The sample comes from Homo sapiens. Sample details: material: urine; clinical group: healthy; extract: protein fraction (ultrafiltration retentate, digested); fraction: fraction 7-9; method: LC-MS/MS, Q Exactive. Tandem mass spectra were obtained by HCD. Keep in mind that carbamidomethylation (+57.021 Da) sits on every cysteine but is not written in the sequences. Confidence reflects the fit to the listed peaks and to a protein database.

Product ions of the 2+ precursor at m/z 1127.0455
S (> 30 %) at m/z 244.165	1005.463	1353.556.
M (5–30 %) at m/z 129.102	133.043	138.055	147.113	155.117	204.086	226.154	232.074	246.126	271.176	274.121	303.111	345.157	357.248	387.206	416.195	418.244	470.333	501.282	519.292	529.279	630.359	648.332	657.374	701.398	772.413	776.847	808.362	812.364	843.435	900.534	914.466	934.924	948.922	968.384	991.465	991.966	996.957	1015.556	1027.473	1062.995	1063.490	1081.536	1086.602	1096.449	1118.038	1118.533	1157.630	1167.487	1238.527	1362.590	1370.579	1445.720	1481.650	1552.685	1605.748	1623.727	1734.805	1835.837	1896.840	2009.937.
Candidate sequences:
1) KAAFTECCQAADKAACLLPK | 99%
Calculated mass: 2252.0752 Da; Precursor error: +0.6 ppm; Share of listed intensity explained: 85%; From protein: Albumin (ALB, P02768); Measured neutral mass: 2252.076 Da; Order taken from the database: none
Annotated peaks:
129.102,y1-H2O
133.043,immonium C(cam)
147.113,y1
226.154,y2-H2O
232.074,int. AC
244.165,y2
246.126,int. CL-CO
271.176,b3
274.121,int. CL
303.111,int. AAC
345.157,int. ACL
357.248,y3
387.206,int. CLL
416.195,int. AACL
418.244,b4
470.333,y4
501.282,b5-H2O
519.292,b5
630.359,y5
648.332,b6
701.398,y6
776.847,b14^2
808.362,b7
812.364,b15^2
900.534,y8
948.922,b17^2
968.384,b8
991.966,y17^2
996.957,b18-NH3^2
1005.463,b18^2
1015.556,y9
1027.473,y18^2
1062.995,y19^2
1063.490,y19^2 M+1
1086.602,y10
1096.449,b9
1118.038,prec-H2O^2
1118.533,prec-NH3^2
1157.630,y11
1167.487,b10
1238.527,b11
1353.556,b12
1445.720,y13
1481.650,b13
1552.685,b14
1605.748,y14
1623.727,b15
1734.805,y15
1835.837,y16
1896.840,b17
2009.937,b18